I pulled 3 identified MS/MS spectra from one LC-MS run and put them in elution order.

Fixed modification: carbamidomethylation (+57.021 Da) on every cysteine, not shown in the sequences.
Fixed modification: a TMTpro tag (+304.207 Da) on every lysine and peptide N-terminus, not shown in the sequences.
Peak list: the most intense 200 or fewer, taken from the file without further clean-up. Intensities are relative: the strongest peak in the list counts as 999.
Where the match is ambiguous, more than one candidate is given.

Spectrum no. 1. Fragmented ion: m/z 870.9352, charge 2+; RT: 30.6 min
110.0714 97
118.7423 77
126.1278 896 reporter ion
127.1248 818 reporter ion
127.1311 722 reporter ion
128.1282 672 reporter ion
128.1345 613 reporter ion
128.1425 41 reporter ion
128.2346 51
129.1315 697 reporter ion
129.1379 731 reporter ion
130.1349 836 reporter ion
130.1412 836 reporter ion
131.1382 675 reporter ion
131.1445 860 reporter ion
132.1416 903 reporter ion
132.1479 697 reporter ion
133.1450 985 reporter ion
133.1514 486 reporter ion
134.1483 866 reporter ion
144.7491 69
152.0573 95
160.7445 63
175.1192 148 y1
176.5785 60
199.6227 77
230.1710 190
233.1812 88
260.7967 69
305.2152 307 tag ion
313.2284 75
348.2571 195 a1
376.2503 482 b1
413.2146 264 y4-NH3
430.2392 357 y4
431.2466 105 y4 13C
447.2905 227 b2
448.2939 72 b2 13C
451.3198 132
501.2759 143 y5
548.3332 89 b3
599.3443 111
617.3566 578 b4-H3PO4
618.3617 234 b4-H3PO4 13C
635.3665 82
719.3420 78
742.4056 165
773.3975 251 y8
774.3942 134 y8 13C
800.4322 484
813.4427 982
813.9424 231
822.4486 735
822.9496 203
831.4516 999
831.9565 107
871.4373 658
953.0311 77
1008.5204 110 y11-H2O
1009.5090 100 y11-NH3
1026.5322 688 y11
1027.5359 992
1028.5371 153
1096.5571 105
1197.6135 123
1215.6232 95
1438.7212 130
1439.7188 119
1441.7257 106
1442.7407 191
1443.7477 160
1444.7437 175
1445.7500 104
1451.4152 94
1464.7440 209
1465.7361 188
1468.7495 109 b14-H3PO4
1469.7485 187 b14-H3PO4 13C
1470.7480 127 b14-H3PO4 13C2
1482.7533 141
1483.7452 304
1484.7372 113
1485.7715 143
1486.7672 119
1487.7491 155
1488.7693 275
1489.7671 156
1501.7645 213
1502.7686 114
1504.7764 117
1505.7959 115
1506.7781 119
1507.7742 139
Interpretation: AATS(ph)PGVGQSAPGTR (0.99)

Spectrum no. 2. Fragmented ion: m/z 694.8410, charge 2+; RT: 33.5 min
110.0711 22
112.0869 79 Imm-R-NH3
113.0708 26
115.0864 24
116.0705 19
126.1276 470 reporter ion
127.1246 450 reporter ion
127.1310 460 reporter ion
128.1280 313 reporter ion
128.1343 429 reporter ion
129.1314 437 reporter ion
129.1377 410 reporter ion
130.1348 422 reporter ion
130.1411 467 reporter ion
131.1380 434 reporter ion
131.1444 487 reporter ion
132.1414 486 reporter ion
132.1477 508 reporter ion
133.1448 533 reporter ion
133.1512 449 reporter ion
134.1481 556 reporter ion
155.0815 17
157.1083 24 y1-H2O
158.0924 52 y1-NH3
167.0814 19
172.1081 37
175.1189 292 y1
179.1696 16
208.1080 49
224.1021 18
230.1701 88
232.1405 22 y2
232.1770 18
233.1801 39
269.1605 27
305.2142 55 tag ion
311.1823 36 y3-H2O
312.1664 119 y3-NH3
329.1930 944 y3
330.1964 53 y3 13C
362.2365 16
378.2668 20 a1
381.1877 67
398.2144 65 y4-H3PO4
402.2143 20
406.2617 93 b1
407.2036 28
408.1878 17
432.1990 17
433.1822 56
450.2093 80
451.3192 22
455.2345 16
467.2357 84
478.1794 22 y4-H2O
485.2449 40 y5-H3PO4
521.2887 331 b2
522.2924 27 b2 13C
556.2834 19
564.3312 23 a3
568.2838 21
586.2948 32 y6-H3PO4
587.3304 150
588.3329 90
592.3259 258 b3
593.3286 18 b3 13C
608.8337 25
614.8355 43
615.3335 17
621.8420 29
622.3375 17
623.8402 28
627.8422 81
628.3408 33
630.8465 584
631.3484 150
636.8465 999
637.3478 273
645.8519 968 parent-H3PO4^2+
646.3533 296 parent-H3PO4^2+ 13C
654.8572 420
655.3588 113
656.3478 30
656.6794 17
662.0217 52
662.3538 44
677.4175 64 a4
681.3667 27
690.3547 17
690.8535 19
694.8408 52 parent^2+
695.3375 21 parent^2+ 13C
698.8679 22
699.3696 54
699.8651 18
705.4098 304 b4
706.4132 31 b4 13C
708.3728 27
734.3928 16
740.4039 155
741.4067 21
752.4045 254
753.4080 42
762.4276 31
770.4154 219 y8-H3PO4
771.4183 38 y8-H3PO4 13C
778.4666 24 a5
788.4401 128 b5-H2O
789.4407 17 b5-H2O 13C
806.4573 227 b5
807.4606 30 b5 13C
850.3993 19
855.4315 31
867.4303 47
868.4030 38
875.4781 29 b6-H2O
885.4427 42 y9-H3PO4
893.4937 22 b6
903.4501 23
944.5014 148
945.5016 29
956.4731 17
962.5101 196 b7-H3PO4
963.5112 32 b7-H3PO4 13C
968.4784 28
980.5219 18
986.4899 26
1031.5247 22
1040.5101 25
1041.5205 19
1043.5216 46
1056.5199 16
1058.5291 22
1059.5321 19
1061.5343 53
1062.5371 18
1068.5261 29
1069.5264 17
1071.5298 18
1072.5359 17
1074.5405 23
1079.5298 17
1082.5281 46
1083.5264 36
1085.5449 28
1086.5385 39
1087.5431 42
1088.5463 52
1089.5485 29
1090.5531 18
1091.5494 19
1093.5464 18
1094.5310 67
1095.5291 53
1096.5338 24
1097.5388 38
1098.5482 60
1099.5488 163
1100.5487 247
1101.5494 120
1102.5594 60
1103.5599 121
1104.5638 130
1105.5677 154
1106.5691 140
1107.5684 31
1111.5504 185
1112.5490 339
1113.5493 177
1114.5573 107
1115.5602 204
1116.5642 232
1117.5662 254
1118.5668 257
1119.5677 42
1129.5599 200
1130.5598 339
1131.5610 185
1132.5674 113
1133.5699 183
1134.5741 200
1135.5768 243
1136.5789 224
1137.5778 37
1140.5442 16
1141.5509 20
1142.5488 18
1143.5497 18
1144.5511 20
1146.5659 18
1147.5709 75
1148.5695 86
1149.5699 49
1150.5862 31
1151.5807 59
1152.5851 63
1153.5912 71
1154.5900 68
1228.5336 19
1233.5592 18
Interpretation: TDALTSS(ph)PGR (0.98)

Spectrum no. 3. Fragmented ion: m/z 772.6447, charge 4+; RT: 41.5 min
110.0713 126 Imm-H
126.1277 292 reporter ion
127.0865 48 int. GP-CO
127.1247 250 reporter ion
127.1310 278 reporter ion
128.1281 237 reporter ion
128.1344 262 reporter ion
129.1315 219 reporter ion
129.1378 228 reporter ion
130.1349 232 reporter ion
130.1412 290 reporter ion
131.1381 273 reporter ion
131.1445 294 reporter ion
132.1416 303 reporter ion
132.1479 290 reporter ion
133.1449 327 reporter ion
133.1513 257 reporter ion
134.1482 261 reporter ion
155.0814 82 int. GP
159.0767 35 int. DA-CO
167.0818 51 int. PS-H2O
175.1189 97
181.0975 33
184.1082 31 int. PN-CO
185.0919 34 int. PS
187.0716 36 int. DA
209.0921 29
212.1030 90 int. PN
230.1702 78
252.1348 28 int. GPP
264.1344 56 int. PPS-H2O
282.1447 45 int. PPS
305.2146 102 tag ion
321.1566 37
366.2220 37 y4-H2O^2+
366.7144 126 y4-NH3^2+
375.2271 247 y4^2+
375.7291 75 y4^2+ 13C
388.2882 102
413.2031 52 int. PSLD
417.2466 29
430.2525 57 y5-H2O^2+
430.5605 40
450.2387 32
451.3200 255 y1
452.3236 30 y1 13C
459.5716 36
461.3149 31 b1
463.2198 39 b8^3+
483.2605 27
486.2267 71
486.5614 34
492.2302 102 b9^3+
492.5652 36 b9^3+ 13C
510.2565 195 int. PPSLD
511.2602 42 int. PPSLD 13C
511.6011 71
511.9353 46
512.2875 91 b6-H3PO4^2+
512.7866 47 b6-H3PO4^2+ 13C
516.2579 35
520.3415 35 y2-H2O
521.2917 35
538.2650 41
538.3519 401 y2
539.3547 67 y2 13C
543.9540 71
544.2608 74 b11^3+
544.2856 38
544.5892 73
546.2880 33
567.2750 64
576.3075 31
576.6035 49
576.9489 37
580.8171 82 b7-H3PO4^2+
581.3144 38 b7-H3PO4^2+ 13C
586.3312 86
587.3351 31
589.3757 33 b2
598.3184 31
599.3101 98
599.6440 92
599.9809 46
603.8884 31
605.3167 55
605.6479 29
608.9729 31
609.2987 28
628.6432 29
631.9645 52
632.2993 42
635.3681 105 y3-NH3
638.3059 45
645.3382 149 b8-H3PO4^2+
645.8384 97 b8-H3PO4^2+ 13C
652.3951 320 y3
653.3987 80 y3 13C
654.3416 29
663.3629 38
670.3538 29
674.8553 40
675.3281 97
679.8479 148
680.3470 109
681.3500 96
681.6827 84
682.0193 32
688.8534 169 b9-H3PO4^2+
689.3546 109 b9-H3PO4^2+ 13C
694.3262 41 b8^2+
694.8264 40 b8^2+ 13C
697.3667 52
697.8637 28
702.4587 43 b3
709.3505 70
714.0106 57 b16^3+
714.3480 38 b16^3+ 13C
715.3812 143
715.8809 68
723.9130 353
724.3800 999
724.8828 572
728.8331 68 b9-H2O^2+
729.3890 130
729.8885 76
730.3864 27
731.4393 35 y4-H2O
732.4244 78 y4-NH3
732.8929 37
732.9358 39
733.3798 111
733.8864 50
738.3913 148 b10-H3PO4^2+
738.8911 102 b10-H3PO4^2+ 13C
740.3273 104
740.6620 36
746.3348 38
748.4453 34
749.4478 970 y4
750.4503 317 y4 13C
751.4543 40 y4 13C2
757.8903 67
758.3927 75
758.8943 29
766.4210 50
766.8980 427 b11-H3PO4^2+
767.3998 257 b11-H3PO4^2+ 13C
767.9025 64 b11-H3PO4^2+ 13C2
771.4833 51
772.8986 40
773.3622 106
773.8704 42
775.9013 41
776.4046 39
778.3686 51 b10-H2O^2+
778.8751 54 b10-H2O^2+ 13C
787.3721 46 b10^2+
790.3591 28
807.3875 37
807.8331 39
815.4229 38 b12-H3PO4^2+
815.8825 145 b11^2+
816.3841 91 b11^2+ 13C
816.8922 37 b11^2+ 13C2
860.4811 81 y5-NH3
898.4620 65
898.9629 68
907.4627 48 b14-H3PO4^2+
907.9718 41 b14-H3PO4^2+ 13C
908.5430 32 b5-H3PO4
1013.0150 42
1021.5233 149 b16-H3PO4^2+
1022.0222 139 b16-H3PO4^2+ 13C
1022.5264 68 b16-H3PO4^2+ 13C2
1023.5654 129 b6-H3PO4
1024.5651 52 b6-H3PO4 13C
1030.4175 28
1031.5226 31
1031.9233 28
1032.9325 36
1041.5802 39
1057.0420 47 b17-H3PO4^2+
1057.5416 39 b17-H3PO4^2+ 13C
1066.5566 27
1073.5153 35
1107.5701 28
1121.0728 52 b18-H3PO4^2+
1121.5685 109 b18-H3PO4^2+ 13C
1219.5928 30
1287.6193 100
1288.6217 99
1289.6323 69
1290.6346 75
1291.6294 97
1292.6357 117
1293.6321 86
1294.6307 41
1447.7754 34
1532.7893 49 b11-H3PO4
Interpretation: RQLS(ph)HDHESVGPPSLDAQPNSK (0.99)

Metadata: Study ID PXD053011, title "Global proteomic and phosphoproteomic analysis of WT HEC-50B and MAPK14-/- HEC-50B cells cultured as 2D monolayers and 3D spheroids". Sample species: Homo sapiens. CSK lysis, reduction/alkylation, LysC/trypsin digestion, TMTpro 16plex labelling, pooling, high pH reversed-phase fractionation, Fe-NTA phosphopeptide enrichment; nanoLC on Aurora C18, 100 min gradient, Orbitrap Exploris 480 turboTMTpro, HCD. The peptides result from digestion with trypsin. The measurements used Orbitrap Exploris 480 as the mass spectrometer and HCD for fragmentation.